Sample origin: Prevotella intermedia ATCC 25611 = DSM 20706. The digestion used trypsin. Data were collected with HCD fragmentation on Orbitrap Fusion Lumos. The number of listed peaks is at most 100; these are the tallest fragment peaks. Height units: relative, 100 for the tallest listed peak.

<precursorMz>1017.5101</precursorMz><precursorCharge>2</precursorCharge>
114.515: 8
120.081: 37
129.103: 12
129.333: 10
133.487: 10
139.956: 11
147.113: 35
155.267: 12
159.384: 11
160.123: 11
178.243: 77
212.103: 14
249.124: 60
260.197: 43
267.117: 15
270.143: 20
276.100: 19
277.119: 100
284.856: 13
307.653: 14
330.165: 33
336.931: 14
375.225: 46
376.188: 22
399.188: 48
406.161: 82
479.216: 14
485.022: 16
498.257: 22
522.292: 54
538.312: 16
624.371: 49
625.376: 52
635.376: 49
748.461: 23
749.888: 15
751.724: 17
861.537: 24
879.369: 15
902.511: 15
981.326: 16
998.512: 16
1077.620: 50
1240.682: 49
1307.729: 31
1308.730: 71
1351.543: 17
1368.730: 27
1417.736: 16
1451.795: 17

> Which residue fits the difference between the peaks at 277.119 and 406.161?
With a residue mass of 129.043, glutamate (E) matches the gap of 129.042.

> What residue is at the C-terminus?
Lysine (K)

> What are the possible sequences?
1. FEELM(ox)QYTDLLLFDIK (prob. 99%)

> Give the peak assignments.
imm F (120.081); y1-H2O (129.103); y1 (147.113); a2 (249.124); y2 (260.197); internal M(ox)Q (276.100); b2 (277.119); internal TDL (330.165); y3 (375.225); internal LFD (376.188); b3 (406.161); y4 (522.292); y5 (635.376); y6 (748.461); y7 (861.537); y9 (1077.620); y10 (1240.682); y11 (1368.730)

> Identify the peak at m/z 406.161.
m/z 406.161 represents b3, namely the first 3 residues (FEE), charge 1+.